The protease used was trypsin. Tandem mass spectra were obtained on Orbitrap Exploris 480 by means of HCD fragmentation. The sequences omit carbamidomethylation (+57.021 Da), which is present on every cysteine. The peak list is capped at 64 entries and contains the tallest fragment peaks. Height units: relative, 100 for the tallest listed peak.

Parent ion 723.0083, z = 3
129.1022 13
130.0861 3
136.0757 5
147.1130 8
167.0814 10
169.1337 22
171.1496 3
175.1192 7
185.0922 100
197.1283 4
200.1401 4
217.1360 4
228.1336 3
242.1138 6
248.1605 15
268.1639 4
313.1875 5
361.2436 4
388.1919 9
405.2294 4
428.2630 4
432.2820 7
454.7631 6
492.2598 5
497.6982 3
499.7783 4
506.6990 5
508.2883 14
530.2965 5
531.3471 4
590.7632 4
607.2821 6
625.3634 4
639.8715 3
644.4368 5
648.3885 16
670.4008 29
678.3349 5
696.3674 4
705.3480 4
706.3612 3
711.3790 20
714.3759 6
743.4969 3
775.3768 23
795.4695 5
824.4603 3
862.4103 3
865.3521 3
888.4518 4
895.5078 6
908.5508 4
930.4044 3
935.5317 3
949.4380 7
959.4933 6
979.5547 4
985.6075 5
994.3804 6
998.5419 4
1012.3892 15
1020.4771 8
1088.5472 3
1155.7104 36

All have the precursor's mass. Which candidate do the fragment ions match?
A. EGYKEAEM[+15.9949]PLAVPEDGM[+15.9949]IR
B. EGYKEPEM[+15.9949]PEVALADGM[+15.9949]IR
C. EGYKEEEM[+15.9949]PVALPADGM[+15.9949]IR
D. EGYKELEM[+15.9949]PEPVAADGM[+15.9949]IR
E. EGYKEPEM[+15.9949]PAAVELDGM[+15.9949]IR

Answer: C

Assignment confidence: confident, 99%
Labelled peaks: Y immonium = 136.0757, y1 = 175.1192, y7(2+) = 388.1919, y4-64 = 428.2630, y4 = 492.2598, b8-18(2+) = 497.6982, b8(2+) = 506.6990, b5 = 607.2821, y6 = 678.3349, y7-64 = 711.3790, y7 = 775.3768, y8-64 = 824.4603, b7 = 865.3521, y8 = 888.4518, y9 = 959.4933, b8-18 = 994.3804, b8 = 1012.3892